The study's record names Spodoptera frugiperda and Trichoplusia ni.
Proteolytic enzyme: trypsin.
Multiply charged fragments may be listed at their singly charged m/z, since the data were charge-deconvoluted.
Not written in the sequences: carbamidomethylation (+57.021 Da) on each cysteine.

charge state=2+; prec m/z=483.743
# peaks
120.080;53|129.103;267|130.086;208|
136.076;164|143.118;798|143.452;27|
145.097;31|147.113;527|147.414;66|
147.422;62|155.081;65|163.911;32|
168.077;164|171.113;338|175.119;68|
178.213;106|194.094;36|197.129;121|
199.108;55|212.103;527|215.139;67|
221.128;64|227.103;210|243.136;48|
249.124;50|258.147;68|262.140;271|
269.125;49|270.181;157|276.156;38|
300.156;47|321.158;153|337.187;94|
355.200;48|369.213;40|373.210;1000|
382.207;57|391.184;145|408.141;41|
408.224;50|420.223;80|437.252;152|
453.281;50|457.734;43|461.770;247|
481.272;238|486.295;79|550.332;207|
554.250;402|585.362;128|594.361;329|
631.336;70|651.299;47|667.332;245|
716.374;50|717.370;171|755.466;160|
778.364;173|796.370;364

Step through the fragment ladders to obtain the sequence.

The precursor, m/z 483.743 with charge state 2+, has neutral mass 965.471 Da.

y-ion ladder, read starting at the C-terminus, from H2O plus a proton (19.018):
y1 147.113: +128.095 = K
y2 262.140: +115.027 = D
y3 391.184: +129.044 = E
y4 554.250: +163.066 = Y
y5 667.332: +113.082 = L/I
y6 796.370: +129.038 = E
Last y ion to whole peptide (MH+): 170.11 = possibly A + V, or G + L/I (order not shown)

b ladder, read from the N-terminal end, beginning with a proton (1.007):
b2 171.113: +170.106 = possibly A + V, or G + L/I (order not shown)
b3 300.156: +129.043 = E

So far the sequence reads <170.106>ELYEDK, with masses in place of the unread parts. Leu and Ile weigh the same, so both are written L.

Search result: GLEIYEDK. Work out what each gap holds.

170.106 = GL (calculated 170.106)
Whole peptide: calculated 965.471 Da, measured 965.471.

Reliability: 0.99
Peak assignments:
| m/z | ion |
|---|---|
| 129.103 | y_1-H2O |
| 130.086 | y_1-NH3 |
| 136.076 | Imm-Y |
| 143.118 | a_2 |
| 147.113 | y_1 |
| 171.113 | b_2 |
| 262.140 | y_2 |
| 300.156 | b_3 |
| 391.184 | y_3 |
| 408.141 | internal YED |
| 554.250 | y_4 |
| 667.332 | y_5 |
| 778.364 | y_6-H2O |
| 796.370 | y_6 |